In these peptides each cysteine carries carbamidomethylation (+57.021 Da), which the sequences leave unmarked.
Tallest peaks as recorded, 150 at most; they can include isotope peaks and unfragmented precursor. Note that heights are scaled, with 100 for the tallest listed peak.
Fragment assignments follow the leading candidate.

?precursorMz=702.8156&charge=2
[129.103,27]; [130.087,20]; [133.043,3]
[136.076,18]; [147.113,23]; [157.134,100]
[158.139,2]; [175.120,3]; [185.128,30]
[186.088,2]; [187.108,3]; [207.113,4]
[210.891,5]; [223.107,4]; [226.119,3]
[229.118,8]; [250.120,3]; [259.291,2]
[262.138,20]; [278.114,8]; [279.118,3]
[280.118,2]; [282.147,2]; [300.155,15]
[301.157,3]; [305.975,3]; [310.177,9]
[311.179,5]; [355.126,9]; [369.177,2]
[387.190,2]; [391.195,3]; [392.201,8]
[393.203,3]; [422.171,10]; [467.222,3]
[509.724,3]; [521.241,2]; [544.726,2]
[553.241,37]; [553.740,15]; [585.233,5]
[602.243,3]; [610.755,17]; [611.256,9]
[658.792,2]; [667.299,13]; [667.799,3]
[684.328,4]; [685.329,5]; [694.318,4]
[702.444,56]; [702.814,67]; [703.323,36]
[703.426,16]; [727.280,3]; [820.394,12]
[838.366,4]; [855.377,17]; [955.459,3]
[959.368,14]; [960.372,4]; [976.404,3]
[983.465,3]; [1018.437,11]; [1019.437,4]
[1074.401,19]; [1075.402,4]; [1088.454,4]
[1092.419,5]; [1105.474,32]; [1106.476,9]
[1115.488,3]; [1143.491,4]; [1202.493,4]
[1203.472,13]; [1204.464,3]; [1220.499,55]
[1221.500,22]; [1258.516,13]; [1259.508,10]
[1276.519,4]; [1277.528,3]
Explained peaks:
147.113 → y1 +K
262.138 → y2 +D
422.171 → y3 +C
585.233 → y4 +Y
855.377 → y6 +NR
1018.437 → y7 +Y
509.724 → y7^2
1105.474 → y8 +S
553.241 → y8^2
1220.499 → y9 +D
610.755 → y9^2
667.299 → y10^2 +L
185.128 → b2 +AL
300.155 → b3 +D
387.190 → b4 +S
820.394 → b7 +YNR
983.465 → b8 +Y
1143.491 → b9 +C
1258.516 → b10 +D
129.103 → y1-18
130.087 → y1-17
1088.454 → y8-17
544.726 → y8-17^2
1202.493 → y9-18
1203.472 → y9-17
602.243 → y9-17^2
282.147 → b3-18
369.177 → b4-18
157.134 → a2
955.459 → a8
1115.488 → a9
702.814 → precursor^2
229.118 → int(LD)
250.120 → int(YN-28)
278.114 → int(YN)
133.043 → imm(C(cam))
136.076 → imm(Y)
158.139 → a2 iso1
279.118 → int(YN) iso1
301.157 → b3 iso1
553.740 → y8^2 iso1
611.256 → y9^2 iso1
667.799 → y10^2 iso1
1019.437 → y7 iso1
1106.476 → y8 iso1
1221.500 → y9 iso1
Matches:
#1 ALDSYNRYCDK (0.99)
Modifications: only the fixed ones
Molecular formula: C59H89N17O21S
Calculated mass: 1403.6140 Da
Explained intensity: 72%
Bonds covered: 9 of 10
Protein's organism: Clostridioides difficile
Measured neutral mass: 1403.617 Da
Residues the ladder does not order: N6-R7

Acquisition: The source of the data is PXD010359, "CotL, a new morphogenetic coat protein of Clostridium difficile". The sample material stems from Clostridioides difficile 630. Conditions of this sample: strain: 630; material: spores; extract: total spore proteins, urea 8 M. Protein digestion was performed with trypsin. Data were collected with HCD fragmentation on Q Exactive HF.